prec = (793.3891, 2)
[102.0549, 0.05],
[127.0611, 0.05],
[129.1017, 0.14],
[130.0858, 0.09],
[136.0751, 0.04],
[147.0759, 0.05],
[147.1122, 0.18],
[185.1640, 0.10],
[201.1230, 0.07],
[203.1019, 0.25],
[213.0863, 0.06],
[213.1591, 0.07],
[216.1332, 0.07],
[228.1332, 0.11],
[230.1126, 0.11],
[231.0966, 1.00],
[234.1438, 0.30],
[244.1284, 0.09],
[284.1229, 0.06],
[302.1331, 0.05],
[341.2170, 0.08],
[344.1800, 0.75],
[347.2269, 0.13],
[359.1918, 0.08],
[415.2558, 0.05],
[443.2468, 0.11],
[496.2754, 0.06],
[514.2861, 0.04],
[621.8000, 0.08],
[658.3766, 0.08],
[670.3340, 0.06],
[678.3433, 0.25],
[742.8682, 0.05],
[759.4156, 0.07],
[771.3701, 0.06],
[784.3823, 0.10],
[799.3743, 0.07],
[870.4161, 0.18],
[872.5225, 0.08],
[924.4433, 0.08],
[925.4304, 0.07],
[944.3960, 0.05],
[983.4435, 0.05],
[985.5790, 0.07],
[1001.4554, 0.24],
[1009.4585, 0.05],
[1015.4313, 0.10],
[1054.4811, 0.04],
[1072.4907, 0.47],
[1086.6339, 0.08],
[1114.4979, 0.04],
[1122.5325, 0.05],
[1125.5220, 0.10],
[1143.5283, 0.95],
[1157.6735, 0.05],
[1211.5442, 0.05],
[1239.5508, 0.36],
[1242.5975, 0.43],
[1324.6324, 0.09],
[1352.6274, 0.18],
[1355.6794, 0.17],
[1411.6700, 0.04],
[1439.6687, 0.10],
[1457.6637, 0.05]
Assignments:
147.1122 → y1+ +K
234.1438 → y2+ +S
347.2269 → y3+ +L
799.3743 → y7+
870.4161 → y8+ +A
1001.4554 → y9+ +M
1072.4907 → y10+ +A
1143.5283 → y11+ +A
1242.5975 → y12+ +V
621.8000 → y12++
1355.6794 → y13+ +L
678.3433 → y13++
742.8682 → y14++ +E
231.0966 → b2+ +TE
344.1800 → b3+ +L
443.2468 → b4+ +V
514.2861 → b5+ +A
1009.4585 → b10+
1239.5508 → b12+ +TE
1352.6274 → b13+ +L
1439.6687 → b14+ +S
129.1017 → y1-H2O+
130.0858 → y1-NH3+
216.1332 → y2-H2O+
983.4435 → y9-H2O+
1054.4811 → y10-H2O+
1125.5220 → y11-H2O+
213.0863 → b2-H2O+
496.2754 → b5-H2O+
203.1019 → a2+
415.2558 → a4+
1324.6324 → a13+
1411.6700 → a14+
784.3823 → parent-H2O++
185.1640 → internal-LV-CO
201.1230 → internal-LS
213.1591 → internal-LV
284.1229 → internal-ATE-H2O
302.1331 → internal-ATE
102.0549 → imm E
Leading candidate: TELVAAMAEATELSK and a sodium ion in place of a proton (+21.982 Da), position not fixed by the fragments
How sure: good

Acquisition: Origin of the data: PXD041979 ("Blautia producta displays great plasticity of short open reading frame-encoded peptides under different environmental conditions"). The biological source of the sample is Blautia producta ATCC 27340 = DSM 2950. Conditions of this sample: strain: DSM 2950; genome: CP039126; material: cells; time: exponential phase; medium: YCFA; extract: low-molecular-weight fraction, basic depletion (ACN/TEAB). enzyme=trypsin. The fragments were produced by HCD.